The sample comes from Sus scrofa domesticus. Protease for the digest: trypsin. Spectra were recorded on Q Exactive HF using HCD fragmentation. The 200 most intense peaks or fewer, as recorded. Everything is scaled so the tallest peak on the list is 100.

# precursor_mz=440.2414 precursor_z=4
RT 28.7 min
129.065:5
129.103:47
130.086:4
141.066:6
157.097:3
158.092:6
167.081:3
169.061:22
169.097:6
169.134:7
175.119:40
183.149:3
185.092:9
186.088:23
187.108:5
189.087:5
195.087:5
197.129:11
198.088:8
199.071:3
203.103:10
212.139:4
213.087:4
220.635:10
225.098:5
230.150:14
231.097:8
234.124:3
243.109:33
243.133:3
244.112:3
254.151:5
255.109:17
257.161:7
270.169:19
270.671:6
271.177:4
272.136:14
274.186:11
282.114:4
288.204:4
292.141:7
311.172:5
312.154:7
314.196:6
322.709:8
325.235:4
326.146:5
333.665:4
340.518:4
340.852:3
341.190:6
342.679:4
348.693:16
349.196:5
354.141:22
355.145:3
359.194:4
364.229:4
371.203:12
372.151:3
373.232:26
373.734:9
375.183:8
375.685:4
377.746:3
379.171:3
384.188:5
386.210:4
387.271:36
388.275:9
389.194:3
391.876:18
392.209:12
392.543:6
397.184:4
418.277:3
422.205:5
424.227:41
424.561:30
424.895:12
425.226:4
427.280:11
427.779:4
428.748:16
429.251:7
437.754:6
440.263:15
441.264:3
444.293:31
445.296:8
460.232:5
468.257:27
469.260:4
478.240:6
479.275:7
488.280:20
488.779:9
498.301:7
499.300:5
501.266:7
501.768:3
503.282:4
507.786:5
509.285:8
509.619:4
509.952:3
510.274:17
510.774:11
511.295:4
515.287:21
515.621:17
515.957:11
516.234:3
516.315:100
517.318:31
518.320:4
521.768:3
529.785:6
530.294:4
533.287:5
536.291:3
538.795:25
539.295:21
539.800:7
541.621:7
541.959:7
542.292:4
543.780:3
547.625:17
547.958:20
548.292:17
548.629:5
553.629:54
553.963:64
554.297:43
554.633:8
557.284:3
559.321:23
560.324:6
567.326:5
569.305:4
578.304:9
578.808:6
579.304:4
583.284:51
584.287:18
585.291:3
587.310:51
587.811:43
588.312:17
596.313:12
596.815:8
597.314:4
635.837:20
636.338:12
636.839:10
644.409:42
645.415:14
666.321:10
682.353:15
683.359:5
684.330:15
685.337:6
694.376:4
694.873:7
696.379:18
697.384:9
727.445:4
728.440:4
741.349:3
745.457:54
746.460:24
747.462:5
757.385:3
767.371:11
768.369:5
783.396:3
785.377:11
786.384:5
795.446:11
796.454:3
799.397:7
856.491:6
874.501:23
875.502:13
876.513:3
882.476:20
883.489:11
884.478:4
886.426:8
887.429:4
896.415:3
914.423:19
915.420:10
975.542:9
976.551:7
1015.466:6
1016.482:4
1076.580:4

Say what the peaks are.
158.09,y1-NH3+
169.13,internal PV-CO
175.12,y1+
185.09,internal TT-H2O
187.11,a2+
197.13,internal PV
203.10,internal TT
212.14,internal TK-H2O
213.09,internal TE-H2O
230.15,internal TK
231.10,internal TE
243.13,internal EI
257.16,y2-NH3+
272.14,internal DR
274.19,y2+
312.15,internal PVD
314.20,y5-NH3++
322.71,y5++
359.19,internal ETK
364.23,y6-H2O++
371.20,b3+
373.23,y6++
373.73,y6++ M+1
387.27,y3+
388.28,y3+ M+1
428.75,y7-H2O++
429.25,y7-H2O++ M+1
437.75,y7++
440.26,a4+
441.26,a4+ M+1
468.26,b4+
469.26,b4+ M+1
479.28,y8-H2O++
488.28,y8++
488.78,y8++ M+1
498.30,y4-H2O+
499.30,y4-H2O+ M+1
515.29,y13+++
515.62,y13+++ M+1
515.96,y13+++ M+2
516.32,y4+
517.32,y4+ M+1
518.32,y4+ M+2
553.63,y14+++
553.96,y14+++ M+1
554.30,y14+++ M+2
554.63,y14+++ M+3
567.33,b5+
587.31,y10-H2O++
587.81,y10-H2O++ M+1
588.31,y10-H2O++ M+2
596.31,y10++
596.82,y10++ M+1
597.31,y10++ M+2
644.41,y5+
645.42,y5+ M+1
682.35,b6+
683.36,b6+ M+1
694.38,y12++
694.87,y12++ M+1
727.45,y6-H2O+
745.46,y6+
746.46,y6+ M+1
747.46,y6+ M+2
783.40,b7+
856.49,y7-H2O+
874.50,y7+
875.50,y7+ M+1
876.51,y7+ M+2
975.54,y8+
976.55,y8+ M+1

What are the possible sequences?
1) VDRPVDTTETKEIVR	99%
Another precursor seems to contribute: EGGQLPPGHSVHDGVLR/4 at m/z 439.48, with y2+ 288.20, b4+ 372.15, y4+ 444.29, y5+ 559.32, y6+ 696.38, y7+ 795.45, y8+ 882.48